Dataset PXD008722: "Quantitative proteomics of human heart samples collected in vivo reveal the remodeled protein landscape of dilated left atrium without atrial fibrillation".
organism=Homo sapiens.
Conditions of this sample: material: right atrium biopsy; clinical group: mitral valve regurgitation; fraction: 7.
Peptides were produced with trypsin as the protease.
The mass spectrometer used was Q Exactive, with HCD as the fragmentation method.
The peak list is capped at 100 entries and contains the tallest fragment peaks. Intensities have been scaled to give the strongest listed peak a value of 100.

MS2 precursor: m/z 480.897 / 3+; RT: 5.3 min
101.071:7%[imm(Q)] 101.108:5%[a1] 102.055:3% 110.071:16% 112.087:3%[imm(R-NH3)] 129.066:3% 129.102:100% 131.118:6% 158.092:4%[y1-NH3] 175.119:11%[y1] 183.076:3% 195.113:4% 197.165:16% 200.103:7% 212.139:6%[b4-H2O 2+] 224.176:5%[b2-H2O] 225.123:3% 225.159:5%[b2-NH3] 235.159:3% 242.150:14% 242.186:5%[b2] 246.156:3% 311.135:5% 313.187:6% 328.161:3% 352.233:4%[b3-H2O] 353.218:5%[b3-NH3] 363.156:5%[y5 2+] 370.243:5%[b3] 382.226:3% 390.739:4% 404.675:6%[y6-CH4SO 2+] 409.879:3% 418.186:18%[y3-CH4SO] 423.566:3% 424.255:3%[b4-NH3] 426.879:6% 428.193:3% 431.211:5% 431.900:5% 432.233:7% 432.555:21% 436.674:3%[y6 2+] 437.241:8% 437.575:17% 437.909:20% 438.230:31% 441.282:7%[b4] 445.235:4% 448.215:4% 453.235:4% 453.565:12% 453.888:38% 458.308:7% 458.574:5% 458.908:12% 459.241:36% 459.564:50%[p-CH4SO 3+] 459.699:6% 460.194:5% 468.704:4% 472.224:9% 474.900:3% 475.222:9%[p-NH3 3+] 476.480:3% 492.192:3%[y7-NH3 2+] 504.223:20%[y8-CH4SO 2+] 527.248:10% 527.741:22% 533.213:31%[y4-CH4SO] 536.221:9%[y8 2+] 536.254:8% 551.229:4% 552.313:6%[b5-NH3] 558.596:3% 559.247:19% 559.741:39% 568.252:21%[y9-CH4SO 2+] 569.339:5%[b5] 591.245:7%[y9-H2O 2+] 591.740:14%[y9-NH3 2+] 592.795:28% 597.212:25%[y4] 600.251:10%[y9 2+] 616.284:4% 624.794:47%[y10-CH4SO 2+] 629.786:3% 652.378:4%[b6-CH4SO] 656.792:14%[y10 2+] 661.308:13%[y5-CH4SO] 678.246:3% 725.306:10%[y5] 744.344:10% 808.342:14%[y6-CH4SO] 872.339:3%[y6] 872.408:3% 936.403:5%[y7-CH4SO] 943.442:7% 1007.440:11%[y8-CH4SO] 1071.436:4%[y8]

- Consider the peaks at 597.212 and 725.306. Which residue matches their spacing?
  For a gap of 128.094, the match is lysine (K), with residue mass 128.095.

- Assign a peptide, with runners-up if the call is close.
  KLQAQM[+15.9949]KDC[+57.0215]M[+15.9949]R (99%)

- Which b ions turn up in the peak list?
  b2, b3, b4 and b5.